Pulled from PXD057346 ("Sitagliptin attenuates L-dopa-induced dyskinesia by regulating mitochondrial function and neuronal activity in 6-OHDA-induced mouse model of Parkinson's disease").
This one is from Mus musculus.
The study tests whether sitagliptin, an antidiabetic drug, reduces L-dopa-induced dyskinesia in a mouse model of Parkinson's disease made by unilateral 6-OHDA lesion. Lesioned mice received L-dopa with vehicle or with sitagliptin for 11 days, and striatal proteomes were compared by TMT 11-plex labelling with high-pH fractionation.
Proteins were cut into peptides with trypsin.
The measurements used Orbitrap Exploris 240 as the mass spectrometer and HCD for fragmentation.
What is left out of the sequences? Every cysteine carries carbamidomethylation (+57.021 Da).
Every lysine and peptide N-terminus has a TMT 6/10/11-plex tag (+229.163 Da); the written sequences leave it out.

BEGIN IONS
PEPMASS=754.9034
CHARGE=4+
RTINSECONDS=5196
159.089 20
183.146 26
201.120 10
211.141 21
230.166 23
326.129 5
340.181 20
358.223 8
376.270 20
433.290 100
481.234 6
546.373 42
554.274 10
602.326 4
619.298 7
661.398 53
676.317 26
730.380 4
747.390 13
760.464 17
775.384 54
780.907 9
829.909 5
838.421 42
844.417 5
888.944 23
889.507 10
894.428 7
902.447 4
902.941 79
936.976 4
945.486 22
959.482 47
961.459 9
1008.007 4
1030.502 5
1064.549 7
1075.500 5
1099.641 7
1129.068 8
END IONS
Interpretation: QCTGVWNQKDELPIEVDLGK
Reliability: confident
Mods: only the fixed ones
Monoisotopic mass: 3015.6308 Da
Precursor error: -15.3 ppm
Intensity explained: 89%
Protein match: E3 ubiquitin-protein ligase RMND5A (Rmnd5a, Q80YQ8)
Species: Mus musculus
Order taken from the database: C2-T3, Q8-K9
Explained peaks:
y2: 433.290
b11(2+): 902.941
b5: 775.384
y4: 661.398
b12(2+): 959.482
b10(2+): 838.421
y3: 546.373
int. LP-CO: 183.146
b4: 676.317
cleaved tag: 230.166
int. LP: 211.141
immonium W: 159.089
y1: 376.270
int. ELP: 340.181
y5: 760.464
a5: 747.390
y6: 889.507
int. PIEVD: 554.274
b9(2+): 780.907
b6: 961.459
b15(2+): 1129.068
b1: 358.223
b11-NH3(2+): 894.428
y8: 1099.641
b14(2+): 1064.549
b3: 619.298
b7: 1075.500
b10-NH3(2+): 829.909
int. KDE: 602.326
b13(2+): 1008.007
int. QKDE: 730.380